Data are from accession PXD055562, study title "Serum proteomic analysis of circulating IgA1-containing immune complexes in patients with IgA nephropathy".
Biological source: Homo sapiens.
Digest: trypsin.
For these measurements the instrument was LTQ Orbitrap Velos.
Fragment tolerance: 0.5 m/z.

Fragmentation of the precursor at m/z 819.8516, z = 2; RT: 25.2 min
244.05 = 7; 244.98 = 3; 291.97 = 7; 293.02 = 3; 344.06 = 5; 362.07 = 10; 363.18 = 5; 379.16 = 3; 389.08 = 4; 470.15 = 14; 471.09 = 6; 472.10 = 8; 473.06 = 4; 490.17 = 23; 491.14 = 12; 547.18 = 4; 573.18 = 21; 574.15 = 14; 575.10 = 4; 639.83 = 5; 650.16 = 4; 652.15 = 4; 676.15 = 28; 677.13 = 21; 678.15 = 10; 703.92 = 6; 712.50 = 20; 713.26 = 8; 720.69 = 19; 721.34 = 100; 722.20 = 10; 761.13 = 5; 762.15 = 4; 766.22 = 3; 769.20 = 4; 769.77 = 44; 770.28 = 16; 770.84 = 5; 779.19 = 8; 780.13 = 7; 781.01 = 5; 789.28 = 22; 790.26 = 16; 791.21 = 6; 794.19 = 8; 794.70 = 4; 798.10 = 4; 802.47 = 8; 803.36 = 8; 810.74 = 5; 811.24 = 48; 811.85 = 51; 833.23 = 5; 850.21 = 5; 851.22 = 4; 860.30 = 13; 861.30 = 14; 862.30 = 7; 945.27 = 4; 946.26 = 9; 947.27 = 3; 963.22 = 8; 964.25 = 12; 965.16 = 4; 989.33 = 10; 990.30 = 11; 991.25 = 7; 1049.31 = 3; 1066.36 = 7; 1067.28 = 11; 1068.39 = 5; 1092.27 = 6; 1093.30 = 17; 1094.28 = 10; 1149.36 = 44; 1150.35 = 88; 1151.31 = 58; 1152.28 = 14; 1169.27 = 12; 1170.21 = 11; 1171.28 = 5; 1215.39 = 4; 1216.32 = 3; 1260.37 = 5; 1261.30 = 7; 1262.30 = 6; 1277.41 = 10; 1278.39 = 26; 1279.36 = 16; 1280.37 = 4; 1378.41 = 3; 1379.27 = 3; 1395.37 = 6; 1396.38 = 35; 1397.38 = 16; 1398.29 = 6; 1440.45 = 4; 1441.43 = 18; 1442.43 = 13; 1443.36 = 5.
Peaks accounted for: 244.05 is y2 +PK | 470.15 is y4 +PE | 573.18 is y5 +C | 676.15 is y6 +C | 789.28 is y7 +L | 860.30 is y8 +A | 989.33 is y9 +E | 1092.27 is y10 +C | 1149.36 is y11 +G | 1277.41 is y12 +Q | 1440.45 is y13 +Y | 720.69 is y13++ | 769.77 is y14++ +P | 362.07 is b3 +TPY | 490.17 is b4 +Q | 547.18 is b5 +G | 650.16 is b6 +C | 779.19 is b7 +E | 850.21 is b8 +A | 963.22 is b9 +L | 1066.36 is b10 +C | 1169.27 is b11 +C | 1395.37 is b13 +PE | 1260.37 is y12-NH3 | 344.06 is b3-H2O | 472.10 is b4-H2O | 761.13 is b7-H2O | 833.23 is b8-NH3 | 945.27 is b9-H2O | 946.26 is b9-NH3 | 1049.31 is b10-NH3 | 1378.41 is b13-NH3 | 811.24 is precursor-H2O++ | 471.09 is y4 iso1 | 947.27 is b9-NH3 iso1 | 1170.21 is b11 iso1 | 1379.27 is b13-NH3 iso1
Shortlist:
1. TPYQGCEALCCPEPK (confidence 99%)
Chemical formula: C69H107N17O23S3
Mass error: -0.1 ppm
Share of listed intensity explained: 35%
Protein: C4b-binding protein alpha chain (C4BPA, P04003)
Neutral mass: 1637.689 Da
Termini: one end was not made by the enzyme